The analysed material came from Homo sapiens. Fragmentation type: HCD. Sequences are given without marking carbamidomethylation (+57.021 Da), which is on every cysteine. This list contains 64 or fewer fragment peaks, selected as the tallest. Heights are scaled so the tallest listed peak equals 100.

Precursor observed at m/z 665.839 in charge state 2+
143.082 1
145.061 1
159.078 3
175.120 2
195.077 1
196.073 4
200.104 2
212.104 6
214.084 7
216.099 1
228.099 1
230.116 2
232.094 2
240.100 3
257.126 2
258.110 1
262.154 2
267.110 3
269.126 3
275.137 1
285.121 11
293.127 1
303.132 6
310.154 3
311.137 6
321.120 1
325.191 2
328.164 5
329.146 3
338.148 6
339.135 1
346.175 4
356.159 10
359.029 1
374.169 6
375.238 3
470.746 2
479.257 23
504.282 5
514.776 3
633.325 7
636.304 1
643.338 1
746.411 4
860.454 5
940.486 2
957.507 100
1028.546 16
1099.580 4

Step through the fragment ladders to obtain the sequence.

Neutral precursor mass: 1329.663 Da, from m/z 665.839 at charge 2+.

y ladder from the C-terminus, baseline water + proton = 19.018:
y1 175.120: +156.102 = R
y2 262.154: +87.034 = S
y3 375.238: +113.084 = L/I
y4 504.282: +129.044 = E
y5 633.325: +129.043 = E
y6 746.411: +113.086 = L/I
y7 860.454: +114.043 = N
y8 957.507: +97.053 = P
y9 1028.546: +71.039 = A
y10 1099.580: +71.034 = A
Gap between the last y ion and the whole peptide (MH+): 231.09 = a gap (residues unknown)

Take a proton (1.007) as the start and read the b series from the N-terminus:
b2 145.061: +144.054 = a gap that could be G + S
b3 232.094: +87.033 = S
b4 303.132: +71.038 = A
b5 374.169: +71.037 = A

What the steps support is {144.054}SAAPNLEELSR; they leave the rest open. Any L could be I.

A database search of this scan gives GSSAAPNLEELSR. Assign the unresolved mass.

144.054: GS, 144.053 by calculation
The whole peptide comes to 1329.652 Da, against 1329.663 measured.

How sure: 99%
Peak identities: y1 (175.120), y2 (262.154), y3 (375.238), y4 (504.282), y5 (633.325), y6 (746.411), y7 (860.454), y8 (957.507), y8^2+ (479.257), y9 (1028.546), y9^2+ (514.776), y10 (1099.580), b2 (145.061), b3 (232.094), b4 (303.132), b5 (374.169), y8-NH3 (940.486), y8-NH3^2+ (470.746), b3-H2O (214.084), b4-H2O (285.121), b5-H2O (356.159), a4 (275.137), a5 (346.175), int. AA (143.082), int. SA (159.078), int. PN (212.104), int. SAA (230.116), int. PNL (325.191)